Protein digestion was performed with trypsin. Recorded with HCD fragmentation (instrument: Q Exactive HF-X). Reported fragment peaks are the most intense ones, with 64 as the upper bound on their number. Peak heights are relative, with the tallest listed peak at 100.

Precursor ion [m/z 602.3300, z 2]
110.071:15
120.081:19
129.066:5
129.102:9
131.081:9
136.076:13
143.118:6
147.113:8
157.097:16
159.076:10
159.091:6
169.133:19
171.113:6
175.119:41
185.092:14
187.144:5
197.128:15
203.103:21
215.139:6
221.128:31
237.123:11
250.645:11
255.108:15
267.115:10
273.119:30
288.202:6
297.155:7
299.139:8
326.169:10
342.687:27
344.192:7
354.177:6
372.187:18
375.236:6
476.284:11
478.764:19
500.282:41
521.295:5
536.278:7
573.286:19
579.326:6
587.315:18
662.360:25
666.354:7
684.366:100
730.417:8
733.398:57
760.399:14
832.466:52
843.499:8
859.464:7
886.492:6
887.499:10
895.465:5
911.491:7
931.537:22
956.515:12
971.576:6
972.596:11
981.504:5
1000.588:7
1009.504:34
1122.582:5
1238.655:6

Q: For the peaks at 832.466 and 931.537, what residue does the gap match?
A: Observed 99.071, residue mass 99.068, matched to valine (V).

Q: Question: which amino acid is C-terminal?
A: Arginine, written R.

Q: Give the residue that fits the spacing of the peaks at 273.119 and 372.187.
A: The observed gap, 99.068, agrees with the residue mass of valine (V), 99.068.

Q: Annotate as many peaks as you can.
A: y1 +R (175.119) | y2 +L (288.202) | y3 +S (375.236) | y4 +T (476.284) | y5 +W (662.360) | y6 +A (733.398) | y7 +V (832.466) | y8 +V (931.537) | b3 +GSQ (273.119) | b4 +V (372.187) | y9-H2O++ (521.295) | b3-H2O (255.108) | b4-H2O (354.177) | a4 (344.192) | imm(W) (159.091)

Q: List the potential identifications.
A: GSQVVAWTSLR
Reliability: very strong
Apparently also in the isolation window: SASLGHTLQGGIPSPLDR (3+), giving b2 (159.076) | y4 (500.282) | y5 (587.315) | y6 (684.366) | b9 (895.465) | y9 (911.491) | b11 (1009.504) | b12 (1122.582)